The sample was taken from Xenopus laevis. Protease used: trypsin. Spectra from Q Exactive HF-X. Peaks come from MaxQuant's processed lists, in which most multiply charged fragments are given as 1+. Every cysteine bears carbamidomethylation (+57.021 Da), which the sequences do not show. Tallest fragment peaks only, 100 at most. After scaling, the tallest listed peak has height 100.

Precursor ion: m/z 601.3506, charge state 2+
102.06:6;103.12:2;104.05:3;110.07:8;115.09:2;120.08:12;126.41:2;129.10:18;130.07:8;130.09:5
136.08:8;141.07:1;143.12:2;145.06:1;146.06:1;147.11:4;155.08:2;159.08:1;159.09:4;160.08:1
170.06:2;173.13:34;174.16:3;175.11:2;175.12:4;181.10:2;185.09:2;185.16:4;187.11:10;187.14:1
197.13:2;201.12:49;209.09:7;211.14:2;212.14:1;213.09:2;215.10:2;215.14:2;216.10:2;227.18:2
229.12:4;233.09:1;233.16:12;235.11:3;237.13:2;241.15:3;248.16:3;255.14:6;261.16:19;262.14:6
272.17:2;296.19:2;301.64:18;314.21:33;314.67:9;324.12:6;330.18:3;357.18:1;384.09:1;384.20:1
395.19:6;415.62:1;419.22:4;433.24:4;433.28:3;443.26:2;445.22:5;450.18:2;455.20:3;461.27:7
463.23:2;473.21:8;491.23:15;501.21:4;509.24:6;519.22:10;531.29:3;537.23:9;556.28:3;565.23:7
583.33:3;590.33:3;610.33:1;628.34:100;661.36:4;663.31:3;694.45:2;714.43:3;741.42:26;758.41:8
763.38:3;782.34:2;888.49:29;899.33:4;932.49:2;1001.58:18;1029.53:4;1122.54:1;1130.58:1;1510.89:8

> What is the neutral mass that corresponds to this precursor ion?
1200.687 Da. Working: subtract the proton mass 1.00728 from the m/z, then multiply by 2.

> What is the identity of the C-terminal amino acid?
R, arginine.

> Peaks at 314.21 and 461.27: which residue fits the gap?
gap=147.06; residue=phenylalanine (F); residue mass=147.07

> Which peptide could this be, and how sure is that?
SILFIPSTAPR (0.99)

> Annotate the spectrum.
120.08: immonium F
173.13: a2
175.12: y1
185.09: internal-PS
201.12: b2
211.14: internal-IP
227.18: internal-IL
233.16: internal-LF-28
255.14: y2-17
261.16: internal-LF
272.17: y2
296.19: b3-18
314.21: b3
314.67: y6^2
357.18: internal-PSTA
433.28: a4
443.26: b4-18
461.27: b4
531.29: y5
610.33: y6-18
628.34: y6
741.42: y7
888.49: y8
1001.58: y9

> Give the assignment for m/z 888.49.
m/z 888.49 = y8; the last 8 residues (FIPSTAPR), charge 1+.